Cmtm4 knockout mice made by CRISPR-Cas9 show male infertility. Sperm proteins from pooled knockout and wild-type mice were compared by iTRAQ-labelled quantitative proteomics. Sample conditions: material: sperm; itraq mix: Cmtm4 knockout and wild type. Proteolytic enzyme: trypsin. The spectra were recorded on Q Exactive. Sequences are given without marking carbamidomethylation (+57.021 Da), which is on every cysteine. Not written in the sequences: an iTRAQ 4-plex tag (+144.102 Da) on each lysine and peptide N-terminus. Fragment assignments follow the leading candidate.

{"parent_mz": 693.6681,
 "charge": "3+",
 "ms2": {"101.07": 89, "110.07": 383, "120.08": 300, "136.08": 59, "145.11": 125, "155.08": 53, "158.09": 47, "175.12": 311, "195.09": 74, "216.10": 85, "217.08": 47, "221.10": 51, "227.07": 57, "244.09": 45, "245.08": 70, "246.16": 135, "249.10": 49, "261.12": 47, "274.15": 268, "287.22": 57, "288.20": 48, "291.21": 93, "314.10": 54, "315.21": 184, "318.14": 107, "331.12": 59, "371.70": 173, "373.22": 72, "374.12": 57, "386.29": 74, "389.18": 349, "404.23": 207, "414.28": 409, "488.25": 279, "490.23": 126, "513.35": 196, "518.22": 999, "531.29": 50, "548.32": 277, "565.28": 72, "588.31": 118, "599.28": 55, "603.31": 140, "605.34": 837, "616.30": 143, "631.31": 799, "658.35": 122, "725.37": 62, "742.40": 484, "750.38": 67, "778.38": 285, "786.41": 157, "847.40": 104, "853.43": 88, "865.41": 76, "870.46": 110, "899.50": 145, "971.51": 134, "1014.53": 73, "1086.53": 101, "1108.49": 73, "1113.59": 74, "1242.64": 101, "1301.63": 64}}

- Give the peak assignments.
  * 175.12 = y1 +R
* 288.20 = y2 +L
* 548.32 = y4 +PY
* 605.34 = y5 +G
* 742.40 = y6 +H
* 371.70 = y6(2+)
* 870.46 = y7 +Q
* 971.51 = y8 +T
* 1086.53 = y9 +D
* 1301.63 = y11 +SQ
* 274.15 = b1 +E
* 389.18 = b2 +D
* 518.22 = b3 +E
* 631.31 = b4 +I
* 778.38 = b5 +F
* 865.41 = b6 +S
* 1108.49 = b8 +QD
* 158.09 = y1-17
* 531.29 = y4-17
* 588.31 = y5-17
* 725.37 = y6-17
* 853.43 = y7-17
* 599.28 = y10-17(2+)
* 847.40 = b6-18
* 246.16 = a1
* 490.23 = a3
* 603.31 = a4
* 750.38 = a5
* 155.08 = internal-GP
* 195.09 = internal-HG
* 216.10 = internal-SQ
* 217.08 = internal-DT
* 227.07 = internal-DE-18
* 244.09 = internal-QD
* 245.08 = internal-DE
* 261.12 = internal-PY
* 318.14 = internal-GPY
* 331.12 = internal-SQD
* 101.07 = imm Q
* 110.07 = imm H
* 120.08 = imm F
* 136.08 = imm Y
* 145.11 = cleaved tag

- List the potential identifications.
  EDEIFSQDTQHGPYLR 0.99

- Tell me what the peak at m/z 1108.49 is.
  m/z 1108.49: b8, the first 8 residues (EDEIFSQD), charge 1+.

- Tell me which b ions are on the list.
  b1, b2, b3, b4, b5, b6 and b8.

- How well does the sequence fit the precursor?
  m/z (calc) = 693.6682; error = -0.1 ppm.